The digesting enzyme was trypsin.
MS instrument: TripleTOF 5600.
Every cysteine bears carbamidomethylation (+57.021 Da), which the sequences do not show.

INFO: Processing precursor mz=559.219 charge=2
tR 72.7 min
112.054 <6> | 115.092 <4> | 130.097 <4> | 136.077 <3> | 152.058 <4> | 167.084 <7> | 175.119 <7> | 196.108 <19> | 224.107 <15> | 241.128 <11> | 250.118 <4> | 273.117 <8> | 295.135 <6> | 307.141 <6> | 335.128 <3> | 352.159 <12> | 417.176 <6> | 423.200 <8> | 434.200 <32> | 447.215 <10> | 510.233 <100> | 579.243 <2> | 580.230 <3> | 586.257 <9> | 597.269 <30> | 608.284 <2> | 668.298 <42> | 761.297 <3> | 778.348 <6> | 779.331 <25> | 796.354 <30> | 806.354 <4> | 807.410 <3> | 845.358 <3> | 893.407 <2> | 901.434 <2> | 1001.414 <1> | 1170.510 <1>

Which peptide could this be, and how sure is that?
GS(ph)PQAYGSDR
Confidence: near certain
Competing matches: none

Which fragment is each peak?
immonium Y	136.077
y1	175.119
b3-H3PO4	224.107
y2-NH3	273.117
b4-H3PO4	352.159
y4-NH3	417.176
b5-H3PO4	423.200
y4	434.200
y8++	447.215
precursor-H3PO4++	510.233
y5-H2O	579.243
y5-NH3	580.230
b6-H3PO4	586.257
y5	597.269
y6	668.298
y7-H2O	778.348
y7-NH3	779.331
y7	796.354
b9-H3PO4	845.358
y8	893.407

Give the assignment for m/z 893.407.
Peak m/z 893.407 -> y8: the last 8 residues (PQAYGSDR), charge 1+.

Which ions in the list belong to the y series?
y1, y4, y5, y6, y7 and y8.

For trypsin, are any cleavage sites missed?
There are none.

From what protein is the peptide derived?
CCHC-type domain-containing protein (C24_LOCUS16492, A0A5S9XNB9), residues 306 to 315; number of other genes with the same peptide: 4.